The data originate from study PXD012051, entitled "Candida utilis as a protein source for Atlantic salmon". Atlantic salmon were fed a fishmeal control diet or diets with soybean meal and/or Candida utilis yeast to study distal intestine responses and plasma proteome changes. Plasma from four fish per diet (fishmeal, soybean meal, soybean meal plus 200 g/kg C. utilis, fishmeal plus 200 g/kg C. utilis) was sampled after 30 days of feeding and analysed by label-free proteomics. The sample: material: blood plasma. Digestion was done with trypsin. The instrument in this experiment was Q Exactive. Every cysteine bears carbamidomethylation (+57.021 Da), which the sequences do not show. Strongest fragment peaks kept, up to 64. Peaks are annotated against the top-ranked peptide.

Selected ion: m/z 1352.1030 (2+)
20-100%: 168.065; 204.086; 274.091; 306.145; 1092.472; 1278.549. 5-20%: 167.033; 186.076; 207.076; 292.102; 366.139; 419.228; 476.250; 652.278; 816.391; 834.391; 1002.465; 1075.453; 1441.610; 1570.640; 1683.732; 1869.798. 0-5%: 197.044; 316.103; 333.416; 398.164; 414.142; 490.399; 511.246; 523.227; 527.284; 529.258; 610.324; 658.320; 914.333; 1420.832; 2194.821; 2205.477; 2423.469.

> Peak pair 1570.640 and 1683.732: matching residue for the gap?
Observed difference: 113.092. Matching residue: leucine or isoleucine (L/I). Residue mass: 113.084.

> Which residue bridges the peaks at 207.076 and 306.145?
They sit 99.069 apart, and that matches valine (V) (residue mass 99.068).

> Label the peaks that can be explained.
y4 523.227, y5 652.278, y9 1092.472, y10 1278.549, y11 1441.610, y12 1570.640, y13 1683.732, y14 1869.798, b1 207.076, b2 306.145, b3 419.228, b4 476.250, b7 834.391, y9-NH3 1075.453, b7-H2O 816.391, b8-H2O 1002.465

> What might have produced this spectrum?
[+43.0058]-YVLGEQTWIEYWPSQQECTSR, 90%

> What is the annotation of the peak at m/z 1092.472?
m/z 1092.472 is assigned as y9, that is, the last 9 residues (PSQQECTSR), charge 1+.